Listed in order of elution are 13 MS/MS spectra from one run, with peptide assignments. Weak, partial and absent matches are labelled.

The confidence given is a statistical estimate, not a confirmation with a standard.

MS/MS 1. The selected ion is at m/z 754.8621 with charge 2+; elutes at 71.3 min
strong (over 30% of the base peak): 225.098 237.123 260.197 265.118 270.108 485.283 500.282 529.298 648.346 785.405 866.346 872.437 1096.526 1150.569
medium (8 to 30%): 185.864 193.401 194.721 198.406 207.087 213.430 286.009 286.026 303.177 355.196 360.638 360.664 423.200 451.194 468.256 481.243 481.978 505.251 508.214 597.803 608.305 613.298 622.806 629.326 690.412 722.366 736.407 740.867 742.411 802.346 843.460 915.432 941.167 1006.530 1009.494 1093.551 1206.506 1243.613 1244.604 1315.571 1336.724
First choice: TYFSHSHYPGGVR isolated at M+1 0.99
Share of listed intensity explained: 35%; Organism: Chlorobaculum tepidum
Interpreted peaks:
485.283	y5
872.437	y8
237.123	a2
648.346	y6
785.405	y7
265.118	b2
1096.526	y10
1009.494	y9
468.256	y5-NH3
505.251	y9++
613.298	y11-H2O++

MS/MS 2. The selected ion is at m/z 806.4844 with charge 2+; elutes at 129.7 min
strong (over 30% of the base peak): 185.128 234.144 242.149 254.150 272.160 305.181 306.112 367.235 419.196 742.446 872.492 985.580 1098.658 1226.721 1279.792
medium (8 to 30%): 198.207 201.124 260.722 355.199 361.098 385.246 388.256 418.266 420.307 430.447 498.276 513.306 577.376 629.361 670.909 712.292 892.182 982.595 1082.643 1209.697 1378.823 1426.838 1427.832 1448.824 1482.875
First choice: ALSLQLLSRPNIASK isolated at M+1 0.99
Share of listed intensity explained: 62%; Organism: Chlorobaculum tepidum
Interpreted peaks:
1226.721	y11
1098.658	y10
185.128	b2
985.580	y9
872.492	y8
272.160	b3
254.150	b3-H2O
234.144	y2
242.149	internal LQ
305.181	y3
367.235	b4-H2O
1209.697	y11-NH3
513.306	b5
1427.832	y13 M+1
1426.838	y13
201.124	internal LS
982.595	b9
385.246	b4
629.361	y6
418.266	y4

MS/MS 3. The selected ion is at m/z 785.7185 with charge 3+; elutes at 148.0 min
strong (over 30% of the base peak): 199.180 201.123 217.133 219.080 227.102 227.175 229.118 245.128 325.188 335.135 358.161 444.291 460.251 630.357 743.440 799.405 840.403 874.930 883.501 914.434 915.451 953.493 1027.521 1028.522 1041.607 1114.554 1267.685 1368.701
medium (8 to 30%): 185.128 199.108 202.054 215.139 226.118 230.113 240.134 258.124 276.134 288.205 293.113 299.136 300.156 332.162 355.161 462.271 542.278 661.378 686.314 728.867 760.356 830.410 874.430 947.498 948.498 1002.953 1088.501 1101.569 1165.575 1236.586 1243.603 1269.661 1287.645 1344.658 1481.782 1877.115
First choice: AAYESLSLPAGESMGM(ox)LGLGVER isolated at M+1 0.85 / anything else 0.15
Share of listed intensity explained: 14%; Organism: Chlorobaculum tepidum
Interpreted peaks:
630.357	y6
883.501	y9-CH4SO
743.440	y7
460.251	y4
1101.569	y11-CH4SO
948.498	y9 M+1
947.498	y9
1165.575	y11

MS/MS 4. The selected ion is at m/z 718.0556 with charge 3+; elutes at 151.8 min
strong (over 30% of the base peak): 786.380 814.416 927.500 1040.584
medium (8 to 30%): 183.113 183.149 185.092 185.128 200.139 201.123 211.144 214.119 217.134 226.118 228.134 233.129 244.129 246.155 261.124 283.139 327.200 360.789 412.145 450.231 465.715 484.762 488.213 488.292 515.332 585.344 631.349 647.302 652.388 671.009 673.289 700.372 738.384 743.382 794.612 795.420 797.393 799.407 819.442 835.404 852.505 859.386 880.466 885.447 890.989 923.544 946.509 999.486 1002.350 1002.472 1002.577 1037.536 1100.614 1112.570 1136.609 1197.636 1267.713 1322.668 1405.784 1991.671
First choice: FPQN(deam)GQLVNIILNDRPGQK 0.95
Precursor error: +0.6 ppm; Share of listed intensity explained: 39%; Organism: Chlorobaculum tepidum
Interpreted peaks:
927.500	y8
1040.584	y9
814.416	y7
786.380	b7
999.486	b9
1267.713	y11
700.372	y6
488.213	b4
1112.570	b10
327.200	internal LVN
797.393	y7-NH3
585.344	y5
673.289	b6
283.139	internal PGQ
885.447	b8
217.134	a2

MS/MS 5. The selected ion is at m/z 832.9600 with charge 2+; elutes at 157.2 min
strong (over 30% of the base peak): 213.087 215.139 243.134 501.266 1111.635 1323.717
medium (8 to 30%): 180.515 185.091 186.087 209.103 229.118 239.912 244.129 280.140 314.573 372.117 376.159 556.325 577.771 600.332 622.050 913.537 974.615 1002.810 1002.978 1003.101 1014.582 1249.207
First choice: IEVPDPTTVLVSGID(-h2o)K 0.75 / IEVPDPTTVLVS(-h2o)GIDK 0.10
The fragments leave the site open.
Organism: Chlorobaculum tepidum
Interpreted peaks (best match):
243.134	b2
215.139	a2
1111.635	y11
1323.717	y13
501.266	y5
213.087	internal PD
1014.582	y10
913.537	y9
244.129	y2
556.325	y11++
600.332	y6
185.091	internal PD-CO
229.118	internal EV

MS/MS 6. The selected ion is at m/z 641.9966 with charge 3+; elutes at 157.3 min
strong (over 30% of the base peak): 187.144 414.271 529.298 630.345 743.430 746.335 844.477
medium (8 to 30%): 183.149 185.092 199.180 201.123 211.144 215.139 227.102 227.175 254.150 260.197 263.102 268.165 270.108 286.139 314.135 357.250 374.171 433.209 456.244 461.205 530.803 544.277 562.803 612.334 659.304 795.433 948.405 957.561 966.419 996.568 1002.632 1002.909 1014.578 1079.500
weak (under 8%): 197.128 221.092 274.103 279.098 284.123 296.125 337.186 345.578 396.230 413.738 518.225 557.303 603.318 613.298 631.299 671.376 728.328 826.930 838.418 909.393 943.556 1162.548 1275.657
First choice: SPEFGLDYGLTITDGPLK isolated at M+1 0.99
Share of listed intensity explained: 80%; Organism: Chlorobaculum tepidum
Interpreted peaks:
630.345	y6
844.477	y8
414.271	y4
743.430	y7
746.335	b7
187.144	internal LT-CO
529.298	y5
966.419	b9
227.102	internal PE
357.250	y3
314.135	b3
215.139	internal LT
185.092	b2
996.568	y10-H2O
433.209	a4
948.405	b9-H2O
183.149	internal PL-CO
374.171	internal PEF
461.205	b4
286.139	a3
1079.500	b10
211.144	internal PL
957.561	y9
612.334	y6-H2O
260.197	y2
270.108	internal DGP
544.277	internal PEFGL
1014.578	y10
659.304	internal PEFGLD
268.165	internal GPL
909.393	b8
197.128	internal LT-H2O
1275.657	y12-NH3
413.738	y8-H2O++
728.328	b7-H2O
221.092	internal YG
1162.548	b11-H2O
279.098	internal DY
613.298	b6-H2O
296.125	b3-H2O
518.225	b5
274.103	internal TDG

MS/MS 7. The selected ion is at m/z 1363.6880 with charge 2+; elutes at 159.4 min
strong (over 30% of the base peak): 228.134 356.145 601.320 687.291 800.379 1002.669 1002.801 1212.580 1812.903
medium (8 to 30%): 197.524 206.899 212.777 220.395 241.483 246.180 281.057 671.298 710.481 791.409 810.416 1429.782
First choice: NIDTDQIIPAEHLVYSLSDPEEVK isolated at M+1 0.90
Share of listed intensity explained: 46%; Organism: Chlorobaculum tepidum
Interpreted peaks:
601.320	y5
1812.903	y16
228.134	b2
800.379	b7
687.291	b6
356.145	internal PEE
246.180	y2

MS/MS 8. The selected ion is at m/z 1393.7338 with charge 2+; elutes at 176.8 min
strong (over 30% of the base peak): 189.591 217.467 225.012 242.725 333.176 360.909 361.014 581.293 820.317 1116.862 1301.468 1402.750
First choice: LISAALEAGGVAGDGTPEQIAALVTFGEK isolated at M+1 0.60 / anything else 0.40
Interpreted peaks:
1402.750	y13
581.293	y5
333.176	y3

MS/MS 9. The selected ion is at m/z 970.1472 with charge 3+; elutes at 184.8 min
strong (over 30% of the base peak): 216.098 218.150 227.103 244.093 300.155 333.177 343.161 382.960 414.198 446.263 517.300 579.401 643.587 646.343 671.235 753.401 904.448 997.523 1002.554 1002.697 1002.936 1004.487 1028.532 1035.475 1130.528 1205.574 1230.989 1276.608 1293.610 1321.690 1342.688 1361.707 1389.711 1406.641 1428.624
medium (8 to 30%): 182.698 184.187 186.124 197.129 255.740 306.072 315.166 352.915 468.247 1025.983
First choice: AVENVNTLINDALLGMDVTEQEAIDAK and a sodium ion in place of a proton (+21.982 Da), position not fixed by the fragments 0.40 / anything else 0.60
Interpreted peaks:
218.150	y2
1205.574	b11
414.198	b4
517.300	y5
1276.608	b12
1004.487	y9
333.177	y3
300.155	b3
1406.641	y13
244.093	internal EN
216.098	internal NT
1361.707	a13
446.263	y4
343.161	internal VEN
1389.711	b13
646.343	y6
1025.983	y19-NH3++
315.166	y3-H2O

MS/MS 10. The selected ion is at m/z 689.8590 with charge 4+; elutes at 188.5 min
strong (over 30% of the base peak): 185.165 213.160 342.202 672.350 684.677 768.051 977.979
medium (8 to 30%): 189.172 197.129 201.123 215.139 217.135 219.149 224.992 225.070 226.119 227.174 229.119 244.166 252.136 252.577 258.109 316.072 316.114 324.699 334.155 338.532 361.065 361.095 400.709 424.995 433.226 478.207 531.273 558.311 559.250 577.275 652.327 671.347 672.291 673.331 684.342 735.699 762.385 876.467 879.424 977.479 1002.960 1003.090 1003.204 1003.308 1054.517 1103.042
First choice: IVEIPPGPPVLSTIVAEIYGPDQASR and a calcium ion in place of two protons (+37.947 Da), position not fixed by the fragments 0.40 / anything else 0.60
Interpreted peaks:
213.160	b2
342.202	b3
185.165	a2
977.979	y18++ M+1
977.479	y18++
1054.517	y20++
1103.042	y21++
879.424	y16++
672.291	y12++
252.136	internal PPG
673.331	y6
559.250	y5-NH3

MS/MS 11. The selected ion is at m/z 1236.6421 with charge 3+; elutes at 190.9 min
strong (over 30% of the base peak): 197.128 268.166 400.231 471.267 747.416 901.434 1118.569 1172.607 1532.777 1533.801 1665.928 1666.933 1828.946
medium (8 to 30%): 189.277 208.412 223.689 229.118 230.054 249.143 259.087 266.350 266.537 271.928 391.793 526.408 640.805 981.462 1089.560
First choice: AGAVLDASDGFIYIGAGAVVEPVALLM(ox)ENVYIAPGAR isolated at M+2 0.60 / anything else 0.40
Interpreted peaks:
400.231	y4
471.267	y5
747.416	y7
1666.933	y16-CH4SO M+1
1665.928	y16-CH4SO
268.166	internal PVA
1533.801	y14
1172.607	y11-CH4SO
1089.560	y10

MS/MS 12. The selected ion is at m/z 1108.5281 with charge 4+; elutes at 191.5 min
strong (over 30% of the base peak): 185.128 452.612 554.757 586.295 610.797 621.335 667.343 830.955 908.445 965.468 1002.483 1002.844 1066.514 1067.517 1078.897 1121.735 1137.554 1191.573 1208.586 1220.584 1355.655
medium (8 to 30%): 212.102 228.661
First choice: LLTYQM(ox)PDELLAIASGGEFDEFDLNEFFAATGTGEQAQFK isolated at M+1 0.55 / anything else 0.45
Interpreted peaks:
1220.584	b10
1067.517	y10 M+1
965.468	y9
1066.514	y10
1355.655	y13
1137.554	y11
621.335	y5
1208.586	y12
908.445	y8
185.128	internal LA

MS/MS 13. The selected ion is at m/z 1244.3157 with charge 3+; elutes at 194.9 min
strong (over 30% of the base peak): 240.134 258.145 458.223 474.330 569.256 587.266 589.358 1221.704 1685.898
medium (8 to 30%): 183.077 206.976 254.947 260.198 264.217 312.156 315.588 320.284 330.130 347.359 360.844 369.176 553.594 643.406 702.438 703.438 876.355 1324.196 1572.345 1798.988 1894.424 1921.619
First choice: EAEKEPSLTVDQLLNTYLSTEFKDYIIDTILK isolated at M+1 0.85 / anything else 0.15
Share of listed intensity explained: 65%; Organism: Chlorobaculum tepidum
Interpreted peaks:
587.266	b5
569.256	b5-H2O
240.134	internal EK-H2O
1685.898	y14
258.145	internal EK
1221.704	y10
589.358	y5
458.223	b4
474.330	y4
1798.988	y15
1572.345	y27++
703.438	y6 M+1
260.198	y2
702.438	y6
330.130	b3
183.077	b2-H2O

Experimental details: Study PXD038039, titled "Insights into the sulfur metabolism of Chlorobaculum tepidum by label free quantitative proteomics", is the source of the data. Species of origin: Chlorobaculum tepidum TLS. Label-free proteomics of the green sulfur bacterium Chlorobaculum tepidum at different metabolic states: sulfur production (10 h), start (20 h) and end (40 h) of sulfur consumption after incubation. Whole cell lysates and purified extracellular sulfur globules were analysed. Experimental condition: material: whole cell lysate; time: 40 hours post incubation. The digesting enzyme was trypsin. The fragmentation method was HCD.